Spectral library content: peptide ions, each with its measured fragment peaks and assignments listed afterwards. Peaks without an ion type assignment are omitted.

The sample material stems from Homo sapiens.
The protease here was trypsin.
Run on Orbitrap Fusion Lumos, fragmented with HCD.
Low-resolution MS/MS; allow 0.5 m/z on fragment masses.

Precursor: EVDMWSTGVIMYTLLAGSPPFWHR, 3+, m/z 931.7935
-----
159.09 47.9 Imm-W
175.13 22.1 y(1)
201.13 52.7 a(2)
211.15 24.7 b(2)-H2O
229.09 15.4 b(2)
326.15 44.6 b(3)-H2O
344.17 54.6 b(3)
420.36 16.5 y(6)^2+
457.11 15.8 b(4)-H2O
475.12 18.3 b(4)
498.17 16.1 y(3)
643.24 18.2 b(5)-H2O
742.37 47.2 y(5)
743.39 20.2 y(5) M+1
748.42 14.7 b(6) or b(13)-H2O^2+
839.39 87.8 y(6)
840.38 47.0 y(6) M+1
926.46 25.0 y(7)
983.53 100.0 y(8)
984.54 60.9 y(8) M+1
1054.57 90.0 y(9)
1055.53 37.4 y(9) M+1
1167.68 56.2 y(10)
1168.65 32.3 y(10) M+1
1280.73 20.9 y(11)
1281.71 15.5 y(11) M+1
1381.73 46.3 y(12)
1382.79 23.9 y(12) M+1
1544.77 18.3 y(13)
1675.92 18.9 y(14)
1676.87 20.5 y(14) M+1
-----
How sure: 0.99

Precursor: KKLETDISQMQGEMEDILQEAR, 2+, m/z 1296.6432
-----
175.38 15.7 y(1)
246.43 37.9 y(2)
257.46 24.7 b(2)
352.55 11.8 b(3)-H2O
370.55 26.2 b(3)
375.48 19.3 y(3)
499.64 27.0 b(4)
503.54 27.4 y(4)
600.72 18.6 b(5)
616.62 38.9 y(5)
617.64 11.2 y(5) M+1
697.67 11.2 b(6)-H2O
715.72 58.1 b(6)
716.74 18.4 b(6) M+1
729.71 79.6 y(6)
730.72 27.5 y(6) M+1
800.75 12.8 a(7)
828.77 58.2 b(7)
829.76 24.4 b(7) M+1
844.74 28.7 y(7)
915.78 22.1 b(8)
973.71 19.1 y(8)
1043.84 26.0 b(9)
1044.82 15.4 b(9) M+1
1104.78 36.8 y(9)
1105.83 20.9 y(9) M+1
1174.85 33.6 b(10)
1175.84 19.4 b(10) M+1
1288.12 85.0 p-H2O^2+
1290.83 81.6 y(11)
1291.82 53.2 y(11) M+1
1302.76 29.5 b(11)
1303.73 22.2 b(11) M+1
1401.77 24.4 y(12)-NH3
1402.78 16.3 y(12)-NH3 M+1
1418.79 50.4 y(12)
1419.76 40.5 y(12) M+1
1488.85 12.7 b(13)
1489.88 11.6 b(13) M+1
1549.83 63.5 y(13)
1550.79 55.9 y(13) M+1
1660.88 15.1 y(14)-NH3
1677.87 26.8 y(14)
1678.85 28.5 y(14) M+1
1748.87 13.2 b(15)
1764.88 89.8 y(15)
1765.81 100.0 y(15) M+1
1863.93 12.4 b(16)
1864.91 16.3 b(16) M+1
1877.94 35.0 y(16)
1878.92 46.0 y(16) M+1
1992.93 13.6 y(17)
1993.93 20.0 y(17) M+1
-----
How sure: 0.99

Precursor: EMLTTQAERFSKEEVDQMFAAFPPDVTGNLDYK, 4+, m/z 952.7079
-----
233.13 13.2 a(2)
261.10 11.4 b(2)
310.18 34.0 y(2)
609.96 100.0 y(11)^2+
776.47 8.2 b(13)^2+
810.43 10.2 y(7)
909.47 32.9 y(8)
910.42 21.3 y(8) M+1
1024.53 8.9 y(9)
1068.74 16.3 b(18)-H2O^2+
1121.61 40.7 y(10)
1122.62 31.6 y(10) M+1
1186.86 9.8 b(20)^2+
1207.54 8.7 b(10)
1218.64 98.8 y(11)
1219.67 68.9 y(11) M+1
1294.64 14.3 b(11)
1295.61 14.4 b(22)^2+
1365.67 8.6 y(12)
-----
How sure: 0.99